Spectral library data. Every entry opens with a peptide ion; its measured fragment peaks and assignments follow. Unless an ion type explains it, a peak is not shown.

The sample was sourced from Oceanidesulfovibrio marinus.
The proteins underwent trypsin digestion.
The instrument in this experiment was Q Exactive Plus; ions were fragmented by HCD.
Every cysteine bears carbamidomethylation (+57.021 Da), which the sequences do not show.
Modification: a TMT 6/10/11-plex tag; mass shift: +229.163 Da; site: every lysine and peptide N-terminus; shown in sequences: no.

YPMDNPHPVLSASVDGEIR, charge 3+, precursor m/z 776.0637
110.072/0.45 = immonium H
136.076/0.10 = immonium Y
169.133/0.25 = int PV-CO
175.119/0.25 = y1
197.128/0.24 = int PV
207.124/0.40 = int PH-CO
230.077/0.10 = int DN
230.170/0.33 = intact tag
235.119/0.21 = int PH
288.202/0.38 = y2
310.212/0.08 = int PVL
365.238/0.09 = a1
393.233/0.36 = b1
474.266/0.52 = y4
534.249/0.06 = b7-NH3²⁺
542.757/0.37 = b7²⁺
591.285/0.09 = b8²⁺
621.325/0.12 = b3
621.837/0.10 = y12²⁺
622.336/0.12 = y12²⁺ isotope
640.818/0.17 = b9²⁺
681.359/0.08 = y13-H2O²⁺
690.365/0.07 = y13²⁺
697.359/0.10 = b10²⁺
736.353/0.49 = b4
770.389/0.11 = precursor-NH3³⁺
811.389/0.06 = b13-NH3²⁺
846.432/0.11 = y8
850.396/0.99 = b5
926.960/0.07 = b15²⁺
933.462/0.32 = y9
947.450/0.06 = b6
967.475/0.07 = y18²⁺
1046.548/0.29 = y10
1056.514/0.06 = a7
1084.506/0.21 = b7
1145.616/0.13 = y11
1242.668/1.00 = y12
Posterior probability: 99%